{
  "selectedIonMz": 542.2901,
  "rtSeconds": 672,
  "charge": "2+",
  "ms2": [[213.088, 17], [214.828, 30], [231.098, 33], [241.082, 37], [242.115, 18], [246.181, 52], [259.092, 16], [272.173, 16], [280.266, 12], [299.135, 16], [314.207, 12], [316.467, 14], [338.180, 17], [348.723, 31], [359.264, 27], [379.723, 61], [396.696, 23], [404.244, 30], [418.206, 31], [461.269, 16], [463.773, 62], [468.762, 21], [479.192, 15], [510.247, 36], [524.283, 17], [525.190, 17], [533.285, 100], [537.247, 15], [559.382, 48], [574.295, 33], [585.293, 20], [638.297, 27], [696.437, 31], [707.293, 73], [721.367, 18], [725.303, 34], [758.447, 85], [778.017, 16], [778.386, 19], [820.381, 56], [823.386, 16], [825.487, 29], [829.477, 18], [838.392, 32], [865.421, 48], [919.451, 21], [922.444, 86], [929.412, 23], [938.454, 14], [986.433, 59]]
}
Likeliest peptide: EEEHK[Lactyl]LVK (more likely than not, 75%) or none of these (less likely, 25%)
Precursor neutral mass: 1082.566 Da
Ion assignments: 246.181: y2+ | 359.264: y3+ | 559.382: y4+ | 696.437: y5+ | 348.723: y5++ | 825.487: y6+ | 259.092: b2+ | 525.190: b4+ | 725.303: b5+ | 838.392: b6+ | 404.244: y6-H2O++ | 468.762: y7-H2O++ | 241.082: b2-H2O+ | 707.293: b5-H2O+ | 820.381: b6-H2O+ | 919.451: b7-H2O+ | 231.098: a2+ | 533.285: p-H2O++ | 314.207: K[Lactyl]L internal | 338.180: HK[Lactyl] internal

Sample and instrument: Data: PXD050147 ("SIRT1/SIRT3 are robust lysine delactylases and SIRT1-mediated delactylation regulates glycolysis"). Sample species: Homo sapiens. Recorded for this sample: strain: HepG2; material: cells; health: hepatoblastoma; genotype: SIRT1 knockout; extract: lysine lactylation peptide enrichment (pan anti-Kla). Proteins were digested with trypsin. Setup: Q Exactive HF, HCD.